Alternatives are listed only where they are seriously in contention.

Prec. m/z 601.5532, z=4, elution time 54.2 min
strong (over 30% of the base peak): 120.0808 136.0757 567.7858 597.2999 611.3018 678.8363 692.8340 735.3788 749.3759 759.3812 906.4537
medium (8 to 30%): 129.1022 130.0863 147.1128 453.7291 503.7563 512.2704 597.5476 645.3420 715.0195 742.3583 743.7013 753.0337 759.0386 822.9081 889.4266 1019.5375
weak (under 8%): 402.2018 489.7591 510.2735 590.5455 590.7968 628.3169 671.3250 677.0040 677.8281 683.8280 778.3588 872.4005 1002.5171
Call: TNRRYESVQSYLFNNRNNK (confidence 0.99)
Precursor mass error: -0.1 ppm
Bond coverage: 10 of 18
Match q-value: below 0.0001
Observed mass: 2402.184 Da
Fragment ions: imm. F at 120.0808 | y1-H2O at 129.1022 | y1-NH3 at 130.0863 | imm. Y at 136.0757 | y1 at 147.1128 | y7++ at 453.7291 | b8++ at 503.7563 | y8++ at 510.2735 | b9++ at 567.7858 | p-NH3++++ at 597.2999 | p-NH3++++ iso1 at 597.5476 | b10++ at 611.3018 | y5-NH3 at 628.3169 | y5 at 645.3420 | b16+++ at 677.0040 | b11-H2O++ at 683.8280 | b11++ at 692.8340 | b17+++ at 715.0195 | y6-NH3 at 742.3583 | b12++ at 749.3759 | b18+++ at 753.0337 | y6 at 759.3812 | b13++ at 822.9081 | b7-H2O at 889.4266 | y7 at 906.4537 | y8-NH3 at 1002.5171 | y8 at 1019.5375

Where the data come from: Protein digestion was performed with trypsin. The instrument was Orbitrap Exploris 480, and the fragmentation method was HCD.